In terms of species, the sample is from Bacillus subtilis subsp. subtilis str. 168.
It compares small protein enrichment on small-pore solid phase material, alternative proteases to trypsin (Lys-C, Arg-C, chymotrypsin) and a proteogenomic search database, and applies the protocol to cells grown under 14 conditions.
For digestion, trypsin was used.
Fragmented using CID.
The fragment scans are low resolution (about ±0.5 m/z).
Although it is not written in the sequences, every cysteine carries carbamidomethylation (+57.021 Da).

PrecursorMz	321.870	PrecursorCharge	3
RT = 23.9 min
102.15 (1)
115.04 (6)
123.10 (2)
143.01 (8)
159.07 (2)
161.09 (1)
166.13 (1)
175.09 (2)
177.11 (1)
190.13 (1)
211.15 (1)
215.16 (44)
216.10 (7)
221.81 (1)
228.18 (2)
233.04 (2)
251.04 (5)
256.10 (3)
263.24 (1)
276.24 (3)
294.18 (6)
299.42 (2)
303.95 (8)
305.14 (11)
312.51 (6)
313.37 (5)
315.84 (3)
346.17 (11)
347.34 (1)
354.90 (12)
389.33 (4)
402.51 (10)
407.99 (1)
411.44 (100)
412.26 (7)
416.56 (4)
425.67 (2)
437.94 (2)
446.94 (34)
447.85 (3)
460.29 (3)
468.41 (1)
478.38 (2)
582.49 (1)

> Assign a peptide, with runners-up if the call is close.
* AALPTIKHL - probable

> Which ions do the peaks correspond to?
115.04 a2 | 143.01 b2 | 256.10 b3 | 346.17 y6-NH3 2+ or y6-H2O 2+ | 354.90 y6 2+ | 402.51 y7-H2O 2+ | 411.44 y7 2+ | 446.94 y8 2+

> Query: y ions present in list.
y6, y7 and y8.

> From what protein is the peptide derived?
Phosphoglycerate kinase (pgk, P40924), residues 39 to 47.

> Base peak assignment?
That peak, m/z 411.44, is y7 2+: the last 7 residues (LPTIKHL), charge 2+.

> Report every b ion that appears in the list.
b2 and b3.